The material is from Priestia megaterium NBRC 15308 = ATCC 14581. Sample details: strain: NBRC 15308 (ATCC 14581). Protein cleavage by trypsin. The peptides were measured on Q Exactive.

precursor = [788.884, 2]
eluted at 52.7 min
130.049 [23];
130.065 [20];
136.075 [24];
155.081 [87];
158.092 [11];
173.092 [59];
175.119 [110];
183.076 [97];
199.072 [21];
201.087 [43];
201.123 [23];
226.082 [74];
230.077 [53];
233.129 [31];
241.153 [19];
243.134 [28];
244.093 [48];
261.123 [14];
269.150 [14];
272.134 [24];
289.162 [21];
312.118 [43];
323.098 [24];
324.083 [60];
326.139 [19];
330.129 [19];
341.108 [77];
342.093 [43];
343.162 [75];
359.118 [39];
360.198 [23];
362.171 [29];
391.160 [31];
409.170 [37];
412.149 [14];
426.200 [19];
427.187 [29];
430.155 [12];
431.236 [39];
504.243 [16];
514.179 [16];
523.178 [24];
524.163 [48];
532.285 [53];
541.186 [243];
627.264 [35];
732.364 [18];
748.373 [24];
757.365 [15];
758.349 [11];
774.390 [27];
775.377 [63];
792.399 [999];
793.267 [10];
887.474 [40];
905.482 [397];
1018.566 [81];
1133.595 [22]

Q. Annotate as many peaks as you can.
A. 792.399 (y(7)), 905.482 (y(8)), 541.186 (b(5)-H2O), 175.119 (y(1)), 183.076 (b(2)-H2O), 1018.566 (y(9)), 341.108 (int(END-H2O)), 343.162 (int(NDI)), 226.082 (int(EN-H2O)), 775.377 (y(7)-NH3), 173.092 (a(2)), 532.285 (y(5)), 230.077 (int(ND)), 244.093 (int(EN)), 312.118 (b(3)-H2O), 201.087 (b(2)), 887.474 (y(8)-H2O), 359.118 (int(END)), 431.236 (y(4)), 233.129 (int(PY-CO)), 362.171 (int(PYT)), 774.390 (y(7)-H2O), 272.134 (y(2)-NH3), 136.075 (imm(Y)), 360.198 (y(3)), 1133.595 (y(10)), 289.162 (y(2)), 330.129 (b(3)), 504.243 (int(PYTAA)), 261.123 (int(PY)), 430.155 (int(AEND)), 158.092 (y(1)-NH3)

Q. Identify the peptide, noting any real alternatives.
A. EAENDILPYTAANR
Est. probability: 99%
Could also be: -

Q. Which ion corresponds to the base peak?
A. For m/z 792.399, the assignment is y(7): the last 7 residues (PYTAANR), charge 1+.

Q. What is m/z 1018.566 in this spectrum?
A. m/z 1018.566 is assigned as y(9), that is, the last 9 residues (ILPYTAANR), charge 1+.

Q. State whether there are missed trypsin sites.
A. No missed cleavages.